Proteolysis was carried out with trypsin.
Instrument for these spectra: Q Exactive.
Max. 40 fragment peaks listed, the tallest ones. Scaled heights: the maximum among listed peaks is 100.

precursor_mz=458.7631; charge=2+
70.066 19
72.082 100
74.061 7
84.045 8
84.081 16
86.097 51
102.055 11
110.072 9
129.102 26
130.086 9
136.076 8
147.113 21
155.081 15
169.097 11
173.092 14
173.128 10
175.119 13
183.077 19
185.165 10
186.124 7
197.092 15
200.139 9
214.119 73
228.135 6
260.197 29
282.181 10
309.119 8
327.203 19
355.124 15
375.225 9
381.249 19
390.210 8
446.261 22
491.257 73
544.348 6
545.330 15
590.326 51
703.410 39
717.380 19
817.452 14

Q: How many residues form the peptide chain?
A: Residue count: 8.

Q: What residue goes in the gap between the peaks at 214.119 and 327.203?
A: The two peaks differ by 113.084; this matches leucine or isoleucine (L/I), residue mass 113.084.

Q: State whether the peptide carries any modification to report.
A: Negative.

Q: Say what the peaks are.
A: y1 at 175.119 | y3 at 390.210 | y4 at 491.257 | y5 at 590.326 | y6 at 703.410 | y7 at 817.452 | b2 at 214.119 | b3 at 327.203 | b2-NH3 at 197.092 | a2 at 186.124 | internal NL-CO at 200.139 | internal NL at 228.135 | immonium V at 72.082 | immonium T at 74.061 | immonium Q-NH3 at 84.045 | immonium L/I at 86.097

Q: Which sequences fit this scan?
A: VNLVTSQR
Estimated confidence: 0.99
Other candidates: none in contention

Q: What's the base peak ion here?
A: Ion: immonium V. m/z: 72.082. Corresponds to the immonium ion of valine.

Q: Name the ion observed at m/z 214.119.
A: The identity of the m/z 214.119 peak is b2: the first 2 residues (VN), charge 1+.